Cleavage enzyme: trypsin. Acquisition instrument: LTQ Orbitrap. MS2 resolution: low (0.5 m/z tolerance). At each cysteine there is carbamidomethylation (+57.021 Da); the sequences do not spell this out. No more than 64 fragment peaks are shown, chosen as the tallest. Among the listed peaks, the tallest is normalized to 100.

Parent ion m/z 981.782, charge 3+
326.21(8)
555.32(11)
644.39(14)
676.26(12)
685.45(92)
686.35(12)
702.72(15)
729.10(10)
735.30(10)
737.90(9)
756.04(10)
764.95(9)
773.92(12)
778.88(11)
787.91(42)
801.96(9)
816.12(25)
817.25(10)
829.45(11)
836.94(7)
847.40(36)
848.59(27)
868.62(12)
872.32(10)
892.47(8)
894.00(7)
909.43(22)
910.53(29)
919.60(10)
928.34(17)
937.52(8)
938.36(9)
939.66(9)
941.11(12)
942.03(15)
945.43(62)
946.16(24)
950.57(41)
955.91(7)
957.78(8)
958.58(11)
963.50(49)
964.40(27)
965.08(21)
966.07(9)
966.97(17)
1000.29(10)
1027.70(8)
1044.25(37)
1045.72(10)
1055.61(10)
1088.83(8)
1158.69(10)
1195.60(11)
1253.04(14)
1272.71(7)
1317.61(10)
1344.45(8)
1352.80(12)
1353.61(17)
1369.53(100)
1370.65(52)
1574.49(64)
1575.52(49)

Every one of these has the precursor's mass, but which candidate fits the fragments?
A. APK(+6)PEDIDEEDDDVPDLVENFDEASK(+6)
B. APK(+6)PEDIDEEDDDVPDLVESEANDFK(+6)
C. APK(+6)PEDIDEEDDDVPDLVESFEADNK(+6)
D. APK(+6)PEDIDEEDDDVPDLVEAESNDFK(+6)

Option A. The counts of b and y ions that match are 19 for A, 16 for B, 16 for C and 15 for D.

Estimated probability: 99%
Peak labels:
555.32	y5
644.39	b6
685.45	y12++
735.30	y13++
778.88	b14-H2O++
787.91	b14++
816.12	y7
817.25	y7 13C
872.32	b8
894.00	b16++
928.34	y8-NH3
945.43	y8
950.57	b17++
1000.29	b18++
1044.25	y9
1055.61	b19-H2O++
1253.04	b22++
1352.80	b24++
1369.53	y12
1370.65	y12 13C
1574.49	b14
1575.52	b14 13C